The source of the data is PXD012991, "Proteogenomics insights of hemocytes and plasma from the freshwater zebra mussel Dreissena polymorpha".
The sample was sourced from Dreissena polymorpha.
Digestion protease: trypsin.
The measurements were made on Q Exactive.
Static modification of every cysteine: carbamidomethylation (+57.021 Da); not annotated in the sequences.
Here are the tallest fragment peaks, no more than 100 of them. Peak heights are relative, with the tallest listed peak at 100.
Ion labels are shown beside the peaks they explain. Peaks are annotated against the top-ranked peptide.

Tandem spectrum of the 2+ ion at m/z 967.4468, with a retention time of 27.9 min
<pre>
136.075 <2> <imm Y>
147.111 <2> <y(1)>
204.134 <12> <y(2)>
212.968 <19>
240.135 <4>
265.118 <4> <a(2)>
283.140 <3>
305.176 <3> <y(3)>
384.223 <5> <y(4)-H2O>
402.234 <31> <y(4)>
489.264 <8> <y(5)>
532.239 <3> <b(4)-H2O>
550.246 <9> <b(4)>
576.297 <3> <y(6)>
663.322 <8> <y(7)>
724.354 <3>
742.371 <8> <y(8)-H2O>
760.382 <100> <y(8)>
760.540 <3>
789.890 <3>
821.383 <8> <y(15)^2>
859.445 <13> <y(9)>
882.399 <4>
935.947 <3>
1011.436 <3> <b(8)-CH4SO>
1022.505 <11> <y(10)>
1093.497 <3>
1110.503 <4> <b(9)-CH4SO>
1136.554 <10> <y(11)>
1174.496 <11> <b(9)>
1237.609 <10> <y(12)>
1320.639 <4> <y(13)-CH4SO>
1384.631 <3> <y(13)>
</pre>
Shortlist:
1) YEKEM[+15.9949]TNYVPSSSPTGK (0.99)
Mods: oxidation on M5; Elemental formula: C83H128N20O31S; Theoretical neutral mass: 1932.8775 Da; Mass error: +0.8 ppm; Source protein: HMG box domain-containing protein (DPMN_112028, A0A9D4QPJ6); Taxon: Dreissena polymorpha; Precursor neutral mass: 1932.879 Da; Order taken from the database: Y1-E2, K3-E4